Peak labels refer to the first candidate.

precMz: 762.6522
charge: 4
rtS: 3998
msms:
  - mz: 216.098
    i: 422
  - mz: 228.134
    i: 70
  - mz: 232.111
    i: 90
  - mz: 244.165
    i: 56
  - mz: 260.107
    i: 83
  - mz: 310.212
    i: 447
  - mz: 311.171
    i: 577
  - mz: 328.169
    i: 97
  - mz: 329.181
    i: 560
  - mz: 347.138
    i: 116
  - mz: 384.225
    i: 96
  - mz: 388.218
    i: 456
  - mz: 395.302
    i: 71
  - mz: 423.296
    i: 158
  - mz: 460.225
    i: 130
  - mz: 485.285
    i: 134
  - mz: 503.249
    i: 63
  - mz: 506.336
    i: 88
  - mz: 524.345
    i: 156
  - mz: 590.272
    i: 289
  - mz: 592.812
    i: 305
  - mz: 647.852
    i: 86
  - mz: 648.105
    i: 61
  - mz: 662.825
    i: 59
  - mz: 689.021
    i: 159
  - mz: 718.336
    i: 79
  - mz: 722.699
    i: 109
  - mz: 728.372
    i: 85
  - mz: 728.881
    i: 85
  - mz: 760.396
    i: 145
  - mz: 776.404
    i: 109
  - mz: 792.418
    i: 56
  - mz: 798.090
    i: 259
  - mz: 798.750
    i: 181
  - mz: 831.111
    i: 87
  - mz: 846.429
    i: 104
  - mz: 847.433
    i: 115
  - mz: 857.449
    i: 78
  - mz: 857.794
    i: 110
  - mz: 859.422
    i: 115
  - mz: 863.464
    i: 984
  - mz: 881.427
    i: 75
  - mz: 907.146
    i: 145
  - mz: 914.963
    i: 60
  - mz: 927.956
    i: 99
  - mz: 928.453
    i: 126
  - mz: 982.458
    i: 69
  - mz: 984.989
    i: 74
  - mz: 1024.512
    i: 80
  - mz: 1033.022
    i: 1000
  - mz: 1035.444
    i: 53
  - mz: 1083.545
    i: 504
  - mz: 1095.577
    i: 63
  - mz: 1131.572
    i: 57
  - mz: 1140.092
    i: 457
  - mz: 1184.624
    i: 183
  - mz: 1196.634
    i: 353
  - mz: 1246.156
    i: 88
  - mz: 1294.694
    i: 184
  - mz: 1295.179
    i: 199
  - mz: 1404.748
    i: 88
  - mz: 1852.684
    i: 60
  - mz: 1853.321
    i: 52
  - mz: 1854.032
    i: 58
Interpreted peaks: y5 at 590.272, y6 +Q at 718.336, y7 +K at 846.429, y10 +PLQ at 1184.624, y10^2 at 592.812, y12^2 +RD at 728.372, y14^2 +FD at 859.422, y15^2 +H at 927.956, y17^2 +PL at 1033.022, y17^3 at 689.021, y18^2 +T at 1083.545, y18^3 at 722.699, y19^2 +L at 1140.092, y19^3 at 760.396, y20^2 +I at 1196.634, y20^3 at 798.090, y21^2 +V at 1246.156, y21^3 at 831.111, y22^2 +P at 1294.694, y22^3 at 863.464, y23^3 +M at 907.146, b3 +ISQ at 329.181, b4 +M at 460.225, y17-NH3^2 at 1024.512, y19-NH3^2 at 1131.572, b3-H2O at 311.171, int SQ at 216.098, int QM-CO at 232.111, int QM at 260.107, int PVI at 310.212, int MPV at 328.169, int SQM at 347.138, int PVIL at 423.296, int PVILT at 524.345, y15^2 iso1 at 928.453
Assignment: ISQMPVILTPLHFDRDPLQKQPSCQR (almost certain)
PTMs: none
Chemical formula: C134H219N39O38S2
Mass error: -1.6 ppm
Intensity explained: 76%
Protein match: GMP synthase [glutamine-hydrolyzing] (GMPS, P49915)
Position in protein: 608-633
Protein's organism: Homo sapiens

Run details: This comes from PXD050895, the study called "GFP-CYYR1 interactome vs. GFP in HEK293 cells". Species sampled: Homo sapiens. The proteins underwent trypsin digestion. The measurements used Q Exactive HF-X as the mass spectrometer and HCD for fragmentation.